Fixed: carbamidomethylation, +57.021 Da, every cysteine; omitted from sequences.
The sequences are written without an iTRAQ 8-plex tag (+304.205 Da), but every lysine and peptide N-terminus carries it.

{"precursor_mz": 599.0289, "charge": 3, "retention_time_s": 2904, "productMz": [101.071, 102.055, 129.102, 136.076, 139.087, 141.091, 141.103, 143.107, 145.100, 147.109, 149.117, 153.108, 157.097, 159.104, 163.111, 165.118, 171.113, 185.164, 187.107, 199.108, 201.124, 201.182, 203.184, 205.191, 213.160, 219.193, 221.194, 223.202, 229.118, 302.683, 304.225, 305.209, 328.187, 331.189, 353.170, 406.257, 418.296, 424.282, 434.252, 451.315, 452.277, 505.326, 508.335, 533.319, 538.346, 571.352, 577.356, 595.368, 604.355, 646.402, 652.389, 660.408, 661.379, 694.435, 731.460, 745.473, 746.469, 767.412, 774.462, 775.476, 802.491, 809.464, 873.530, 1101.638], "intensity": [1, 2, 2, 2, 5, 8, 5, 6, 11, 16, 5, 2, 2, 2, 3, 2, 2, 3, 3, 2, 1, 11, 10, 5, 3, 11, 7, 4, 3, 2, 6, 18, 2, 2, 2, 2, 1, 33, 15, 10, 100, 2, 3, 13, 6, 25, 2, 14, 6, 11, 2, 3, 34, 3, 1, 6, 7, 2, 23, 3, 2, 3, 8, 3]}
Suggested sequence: EVAGIVLDVGSK (confidence 99%)
Molecular formula: C66[13C]14H139N19[15N]2O24 | Theoretical neutral mass: 1794.0712 Da | Precursor error: -3.5 ppm | Matched intensity: 34% | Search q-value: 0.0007 | Neutral mass: 1794.065 Da | Order not fixed by the main ion series: none
Annotation:
y1	451.315
y2	538.346
y3	595.368
y4	694.435
y5	809.464
b1	434.252
b2	533.319
b3	604.355
b4	661.379
b5	774.462
b6	873.530
b8	1101.638
y3-18	577.356
a1	406.257
a2	505.326
a5	746.469
internal VLD	328.187
E immonium	102.055
tag ion	305.209

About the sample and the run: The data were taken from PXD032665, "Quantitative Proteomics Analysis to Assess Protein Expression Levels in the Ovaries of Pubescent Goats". Taxonomy: Capra hircus. Conditions of this sample: strain: Anhui white goat; material: ovary; itraq mix: prepubertal and pubertal ovaries. Enzyme: trypsin. The peptides were measured on Q Exactive HF.